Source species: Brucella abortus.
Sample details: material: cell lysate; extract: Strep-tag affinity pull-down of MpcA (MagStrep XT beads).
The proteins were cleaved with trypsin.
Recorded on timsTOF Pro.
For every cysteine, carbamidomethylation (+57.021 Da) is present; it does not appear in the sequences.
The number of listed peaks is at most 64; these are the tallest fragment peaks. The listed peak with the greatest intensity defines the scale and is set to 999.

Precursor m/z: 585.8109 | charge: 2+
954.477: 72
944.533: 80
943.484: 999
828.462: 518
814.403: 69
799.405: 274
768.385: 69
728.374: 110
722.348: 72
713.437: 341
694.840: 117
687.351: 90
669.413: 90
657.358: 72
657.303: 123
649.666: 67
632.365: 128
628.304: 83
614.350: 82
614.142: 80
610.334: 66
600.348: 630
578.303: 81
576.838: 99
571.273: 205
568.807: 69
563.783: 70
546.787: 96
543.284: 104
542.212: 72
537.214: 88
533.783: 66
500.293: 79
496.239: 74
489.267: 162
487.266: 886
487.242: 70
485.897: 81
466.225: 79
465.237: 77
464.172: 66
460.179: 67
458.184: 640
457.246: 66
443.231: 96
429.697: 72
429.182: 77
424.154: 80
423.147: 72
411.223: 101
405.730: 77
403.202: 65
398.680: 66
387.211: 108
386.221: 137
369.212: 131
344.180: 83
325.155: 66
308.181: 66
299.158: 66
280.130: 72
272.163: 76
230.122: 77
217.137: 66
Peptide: NLDDLITPNR (high, 99%)
Mods: none | Theoretical neutral mass: 1169.6041 Da | Mass error: +2.7 ppm | Intensity explained: 50% | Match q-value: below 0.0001 | Species: Brucella abortus
Assignments:
325.155	b3-H2O
386.221	y3
405.730	y7-H2O 2+
458.184	b4
487.266	y4
571.273	b5
600.348	y5
713.437	y6
768.385	b7-NH3
828.462	y7
943.484	y8